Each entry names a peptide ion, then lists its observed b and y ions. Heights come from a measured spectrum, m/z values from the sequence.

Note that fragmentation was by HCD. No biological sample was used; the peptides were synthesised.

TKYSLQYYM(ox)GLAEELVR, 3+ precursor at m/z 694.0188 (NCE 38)
peak 175.119 I=44 "y1"
peak 230.150 I=17 "b2"
peak 274.187 I=11 "y2"
peak 361.198 I=1 "b6++"
peak 387.271 I=25 "y3"
peak 393.213 I=10 "b3"
peak 480.245 I=6 "b4"
peak 516.314 I=35 "y4"
peak 593.329 I=5 "b5"
peak 645.357 I=36 "y5"
peak 716.394 I=100 "y6"
peak 721.388 I=12 "b6"
peak 829.478 I=11 "y7"
peak 884.451 I=13 "b7"
peak 886.499 I=75 "y8"
peak 1033.535 I=10 "y9"
peak 1047.515 I=3 "b8"
peak 1196.598 I=1 "y10"

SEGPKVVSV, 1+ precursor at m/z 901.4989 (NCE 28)
peak 274.103 I=2 "b3"
peak 371.156 I=2 "b4"
peak 499.251 I=25 "b5"
peak 531.350 I=2 "y5"
peak 598.320 I=98 "b6"
peak 628.403 I=11 "y6"
peak 685.424 I=26 "y7"
peak 697.388 I=100 "b7"
peak 784.420 I=23 "b8"

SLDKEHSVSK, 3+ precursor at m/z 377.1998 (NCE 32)
peak 147.113 I=92 "y1"
peak 201.123 I=38 "b2"
peak 234.145 I=100 "y2"
peak 279.156 I=4 "y5++"
peak 316.150 I=5 "b3"
peak 333.213 I=15 "y3"
peak 355.677 I=8 "b6++"
peak 407.725 I=35 "y7++"
peak 420.245 I=53 "y4"
peak 448.727 I=5 "b8++"
peak 465.238 I=72 "y8++"
peak 492.243 I=6 "b9++"
peak 521.780 I=11 "y9++"
peak 557.304 I=37 "y5"
peak 573.288 I=5 "b5"
peak 686.347 I=48 "y6"
peak 710.347 I=5 "b6"
peak 929.469 I=7 "y8"

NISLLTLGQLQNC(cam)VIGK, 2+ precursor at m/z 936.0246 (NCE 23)
peak 147.113 I=7 "y1"
peak 204.134 I=74 "y2"
peak 228.134 I=15 "b2"
peak 315.166 I=4 "b3"
peak 317.218 I=35 "y3"
peak 416.287 I=6 "y4"
peak 428.250 I=15 "b4"
peak 541.334 I=20 "b5"
peak 576.317 I=7 "y5"
peak 642.382 I=21 "b6"
peak 690.360 I=14 "y6"
peak 722.403 I=5 "y13++"
peak 755.466 I=19 "b7"
peak 778.945 I=5 "y14++"
peak 812.488 I=5 "b8"
peak 818.419 I=21 "y7"
peak 822.461 I=13 "y15++"
peak 931.503 I=22 "y8"
peak 940.546 I=7 "b9"
peak 1053.630 I=16 "b10"
peak 1059.562 I=17 "y9"
peak 1116.583 I=100 "y10"
peak 1229.667 I=18 "y11"
peak 1330.715 I=47 "y12"
peak 1443.799 I=22 "y13"
peak 1554.831 I=10 "b14"
peak 1556.883 I=5 "y14"
peak 1667.915 I=20 "b15"

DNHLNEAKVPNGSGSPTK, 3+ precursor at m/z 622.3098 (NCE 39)
peak 147.113 I=47 "y1"
peak 230.077 I=4 "b2"
peak 248.160 I=14 "y2"
peak 345.213 I=66 "y3"
peak 362.156 I=4 "b6++"
peak 367.136 I=100 "b3"
peak 422.712 I=19 "y9++"
peak 432.245 I=11 "y4"
peak 480.220 I=31 "b4"
peak 489.267 I=16 "y5"
peak 511.257 I=4 "b9++"
peak 576.299 I=9 "y6"
peak 594.263 I=21 "b5"
peak 633.320 I=35 "y7"
peak 693.355 I=4 "y14++"
peak 723.306 I=35 "b6"
peak 747.363 I=41 "y8"
peak 794.343 I=37 "b7"
peak 809.384 I=5 "b16++"
peak 844.416 I=75 "y9"
peak 922.438 I=7 "b8"
peak 943.484 I=7 "y10"

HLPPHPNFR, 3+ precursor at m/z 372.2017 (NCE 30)
peak 175.119 I=36 "y1"
peak 251.150 I=28 "b2"
peak 267.145 I=18 "y4++"
peak 291.661 I=2 "b5++"
peak 322.187 I=9 "y2"
peak 335.675 I=17 "y5++"
peak 348.203 I=5 "b3"
peak 384.201 I=10 "y6++"
peak 432.727 I=25 "y7++"
peak 436.230 I=23 "y3"
peak 445.256 I=23 "b4"
peak 533.283 I=100 "y4"
peak 670.342 I=10 "y5"
peak 767.395 I=15 "y6"

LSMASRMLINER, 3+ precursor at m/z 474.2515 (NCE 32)
peak 175.119 I=9 "y1"
peak 201.123 I=10 "b2"
peak 418.204 I=3 "y3"
peak 509.777 I=7 "y8++"
peak 531.289 I=5 "y4"
peak 545.295 I=26 "y9++"
peak 610.816 I=61 "y10++"
peak 644.373 I=4 "y5"
peak 646.334 I=3 "b6"
peak 654.332 I=100 "y11++"
peak 775.413 I=5 "y6"
peak 777.375 I=2 "b7"
peak 890.459 I=2 "b8"